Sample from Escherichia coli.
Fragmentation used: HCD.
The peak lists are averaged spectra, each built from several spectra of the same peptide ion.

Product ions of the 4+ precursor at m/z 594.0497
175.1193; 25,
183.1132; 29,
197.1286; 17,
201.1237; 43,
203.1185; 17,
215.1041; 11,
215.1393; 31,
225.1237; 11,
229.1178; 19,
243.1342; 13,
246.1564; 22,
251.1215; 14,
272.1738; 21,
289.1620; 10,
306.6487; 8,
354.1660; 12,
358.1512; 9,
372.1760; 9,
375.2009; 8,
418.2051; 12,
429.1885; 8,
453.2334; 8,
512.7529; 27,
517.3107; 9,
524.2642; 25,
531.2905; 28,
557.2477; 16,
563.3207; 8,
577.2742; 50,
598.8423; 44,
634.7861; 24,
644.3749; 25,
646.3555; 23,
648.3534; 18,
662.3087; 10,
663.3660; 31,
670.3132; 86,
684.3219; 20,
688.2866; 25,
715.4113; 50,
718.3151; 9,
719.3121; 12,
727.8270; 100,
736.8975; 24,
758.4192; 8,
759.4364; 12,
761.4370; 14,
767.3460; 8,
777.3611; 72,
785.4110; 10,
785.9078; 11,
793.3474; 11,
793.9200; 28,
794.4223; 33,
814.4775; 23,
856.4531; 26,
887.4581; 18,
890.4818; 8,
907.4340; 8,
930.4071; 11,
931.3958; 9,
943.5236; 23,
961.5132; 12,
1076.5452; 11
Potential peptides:
1) YGHAQMVNFEALRPLAAEEAR (99%)
Modified residues: none; Explained intensity: 24%; Source protein: USG-1 protein (usg, P08390); Position in protein: 242-262; Species: Escherichia coli
Fragment assignments: {"y11(2+)": 598.8423, "y14(2+) M+1": 794.4223, "y12(2+)": 663.3660, "y14(2+)": 793.9200, "y8": 856.4531, "b6": 688.2866, "y1": 175.1193, "y13(2+)": 736.8975, "y2": 246.1564, "b5": 557.2477, "y14-17(2+) M+1": 785.9078, "y14-17(2+)": 785.4110, "b3": 358.1512, "y3": 375.2009, "b4": 429.1885, "y10(2+)": 563.3207}